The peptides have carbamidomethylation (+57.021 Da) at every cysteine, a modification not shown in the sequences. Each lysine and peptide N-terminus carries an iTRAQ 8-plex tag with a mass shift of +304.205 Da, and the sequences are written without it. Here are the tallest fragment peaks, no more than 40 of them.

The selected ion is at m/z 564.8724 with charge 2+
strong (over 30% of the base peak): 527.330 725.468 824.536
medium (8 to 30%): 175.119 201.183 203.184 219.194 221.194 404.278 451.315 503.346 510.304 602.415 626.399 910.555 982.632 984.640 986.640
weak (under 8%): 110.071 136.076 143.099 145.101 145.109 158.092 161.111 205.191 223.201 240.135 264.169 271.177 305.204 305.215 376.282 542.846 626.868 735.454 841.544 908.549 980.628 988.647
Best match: VVVPAALR
Conf.: confident
Theoretical neutral mass: 1127.7333 Da; Order taken from the database: P4-A6
Fragment annotation: y1-NH3 at 158.092 | y1 at 175.119 | internal PAA at 240.135 | y5^2 at 264.169 | y2-NH3 at 271.177 | whole tag at 305.215 | b1 at 404.278 | b2 at 503.346 | y5-NH3 at 510.304 | y5 at 527.330 | b3 at 602.415 | y6 at 626.399 | y7 at 725.468 | b6 at 841.544

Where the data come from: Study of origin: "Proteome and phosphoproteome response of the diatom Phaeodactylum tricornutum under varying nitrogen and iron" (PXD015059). Sample species: Phaeodactylum tricornutum. Conditions of this sample: material: cells; fraction: fraction 2. Data acquired on LTQ Orbitrap Velos.